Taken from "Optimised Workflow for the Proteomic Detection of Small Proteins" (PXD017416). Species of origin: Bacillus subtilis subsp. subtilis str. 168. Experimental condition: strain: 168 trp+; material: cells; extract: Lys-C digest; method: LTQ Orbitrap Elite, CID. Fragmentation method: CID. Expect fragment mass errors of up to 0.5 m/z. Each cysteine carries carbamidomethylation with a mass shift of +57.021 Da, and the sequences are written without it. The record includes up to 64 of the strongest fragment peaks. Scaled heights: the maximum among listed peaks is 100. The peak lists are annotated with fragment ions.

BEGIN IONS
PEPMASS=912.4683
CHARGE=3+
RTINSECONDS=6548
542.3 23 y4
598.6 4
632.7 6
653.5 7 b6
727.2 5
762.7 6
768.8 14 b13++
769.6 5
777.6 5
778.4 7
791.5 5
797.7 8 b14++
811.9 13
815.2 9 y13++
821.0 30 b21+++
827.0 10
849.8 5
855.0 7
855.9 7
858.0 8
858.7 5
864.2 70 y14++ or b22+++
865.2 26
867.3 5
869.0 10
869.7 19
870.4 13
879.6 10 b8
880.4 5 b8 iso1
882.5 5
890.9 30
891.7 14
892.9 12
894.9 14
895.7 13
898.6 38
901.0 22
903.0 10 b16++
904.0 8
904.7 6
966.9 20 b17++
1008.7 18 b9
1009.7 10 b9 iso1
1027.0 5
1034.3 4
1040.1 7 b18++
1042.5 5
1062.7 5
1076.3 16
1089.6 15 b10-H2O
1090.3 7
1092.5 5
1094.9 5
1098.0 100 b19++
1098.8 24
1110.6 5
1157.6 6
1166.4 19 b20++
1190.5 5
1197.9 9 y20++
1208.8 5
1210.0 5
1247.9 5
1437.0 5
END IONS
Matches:
1) (+43.01)-AARLVVPEEVRWSGPLQFDHEEK (moderate, 70%)
Observed mass: 2734.383 Da